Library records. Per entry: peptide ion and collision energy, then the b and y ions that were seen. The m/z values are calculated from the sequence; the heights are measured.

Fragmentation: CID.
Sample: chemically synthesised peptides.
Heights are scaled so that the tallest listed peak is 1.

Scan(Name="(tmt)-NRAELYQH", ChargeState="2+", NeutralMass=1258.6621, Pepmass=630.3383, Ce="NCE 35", peak_list=[(284.135,0.020,"y2"),(344.213,0.020,"b1"),(350.701,0.039,"b4^2+"),(447.199,0.059,"y3"),(458.735,0.039,"y7^2+"),(488.774,0.059,"b6^2+"),(500.314,0.098,"b2"),(552.804,1.000,"b7^2+"),(560.283,0.078,"y4"),(571.351,0.078,"b3"),(689.325,0.020,"y5"),(700.394,0.118,"b4"),(813.478,0.078,"b5"),(916.464,0.020,"y7"),(976.541,0.157,"b6"),(1104.600,0.412,"b7")])

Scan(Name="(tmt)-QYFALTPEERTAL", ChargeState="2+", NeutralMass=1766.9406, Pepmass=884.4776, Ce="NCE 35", peak_list=[(358.229,0.380,"b1"),(359.690,0.040,"y6^2+"),(458.740,0.020,"y8^2+"),(460.288,0.210,"y4"),(521.292,0.350,"b2"),(589.330,0.690,"y5"),(624.335,0.020,"y11^2+"),(668.361,0.550,"b3"),(718.373,0.090,"y6"),(732.888,0.250,"b10^2+"),(739.398,0.760,"b4"),(783.412,0.150,"b11^2+"),(815.426,0.720,"y7"),(818.930,0.390,"b12^2+"),(852.482,0.830,"b5"),(916.473,0.460,"y8"),(953.529,1.000,"b6"),(1029.557,0.350,"y9"),(1100.595,0.460,"y10"),(1179.625,0.430,"b8"),(1247.663,0.460,"y11"),(1308.667,0.120,"b9"),(1410.726,0.490,"y12")])

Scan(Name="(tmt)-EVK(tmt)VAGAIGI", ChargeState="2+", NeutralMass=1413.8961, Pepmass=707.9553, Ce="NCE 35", peak_list=[(359.213,0.060,"b1"),(430.266,0.030,"y5"),(458.281,0.050,"b2"),(479.318,0.020,"y8^2+"),(493.326,0.180,"b5^2+"),(521.837,0.300,"b6^2+"),(528.853,0.010,"y9^2+"),(557.355,1.000,"b7^2+"),(600.372,0.070,"y7"),(613.897,0.900,"b8^2+"),(642.408,0.480,"b9^2+"),(815.539,0.030,"b3"),(914.608,0.040,"b4"),(957.629,0.040,"y8"),(985.645,0.040,"b5"),(1042.666,0.020,"b6"),(1056.698,0.050,"y9"),(1113.703,0.050,"b7")])